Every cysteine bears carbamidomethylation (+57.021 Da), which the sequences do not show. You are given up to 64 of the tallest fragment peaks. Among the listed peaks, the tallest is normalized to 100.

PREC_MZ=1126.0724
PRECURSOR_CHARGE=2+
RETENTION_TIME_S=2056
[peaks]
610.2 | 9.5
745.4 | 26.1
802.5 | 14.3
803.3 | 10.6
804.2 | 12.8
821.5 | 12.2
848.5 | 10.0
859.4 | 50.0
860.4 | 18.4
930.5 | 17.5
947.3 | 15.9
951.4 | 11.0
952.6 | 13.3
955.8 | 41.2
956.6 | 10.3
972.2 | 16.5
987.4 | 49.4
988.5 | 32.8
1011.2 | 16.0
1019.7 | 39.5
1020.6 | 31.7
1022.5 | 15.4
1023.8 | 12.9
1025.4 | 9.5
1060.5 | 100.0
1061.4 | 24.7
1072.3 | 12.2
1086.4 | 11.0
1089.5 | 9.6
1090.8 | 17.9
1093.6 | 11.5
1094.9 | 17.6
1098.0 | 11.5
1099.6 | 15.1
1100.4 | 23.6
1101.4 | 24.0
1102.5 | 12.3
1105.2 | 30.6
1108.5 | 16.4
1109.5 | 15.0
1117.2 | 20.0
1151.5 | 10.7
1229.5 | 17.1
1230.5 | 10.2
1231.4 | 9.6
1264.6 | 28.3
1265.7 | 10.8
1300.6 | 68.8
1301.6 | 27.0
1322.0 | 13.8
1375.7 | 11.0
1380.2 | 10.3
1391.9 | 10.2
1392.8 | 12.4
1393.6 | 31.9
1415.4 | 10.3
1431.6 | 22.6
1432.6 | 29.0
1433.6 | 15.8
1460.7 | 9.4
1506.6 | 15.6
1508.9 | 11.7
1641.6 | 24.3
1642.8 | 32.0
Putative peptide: IVEGPNPLMAELGAGGPATDVDK
Certainty: 99%
Alternative assignments: none
Calculated monoisotopic mass: 2250.1202 Da; Precursor error: +4.5 ppm; Share of listed intensity explained: 49%; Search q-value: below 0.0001; Observed mass: 2250.130 Da; Residues whose order the peaks leave open: I1-V2, G4-N6, P7-L8, P17-K23
Fragment ions:
745.4 → y7
859.4 → y9
930.5 → y10
987.4 → y11
1100.4 → y12
1229.5 → y13
1300.6 → y14
1431.6 → y15
1641.6 → y17
821.5 → y17^2+
955.8 → y20^2+
1019.7 → y21^2+
610.2 → b6
951.4 → b9
1022.5 → b10
1151.5 → b11
1264.6 → b12
1392.8 → b14
1506.6 → b16
1375.7 → b14-NH3
802.5 → y8 or b8-H2O
1117.2 → precursor-H2O^2+
860.4 → y9 iso1
988.5 → y11 iso1
1230.5 → y13 iso1
1265.7 → b12 iso1
1301.6 → y14 iso1

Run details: organism=Eubacterium limosum. The sample: strain: ATCC 8486; genome: CP019962.1; material: cells; treatment: gamma-butyrobetaine as growth substrate; dose: 50 mM; medium: defined anaerobic low salt medium. Enzyme: trypsin. Instrument used: Orbitrap Fusion. Low-resolution MS/MS; allow 0.5 m/z on fragment masses.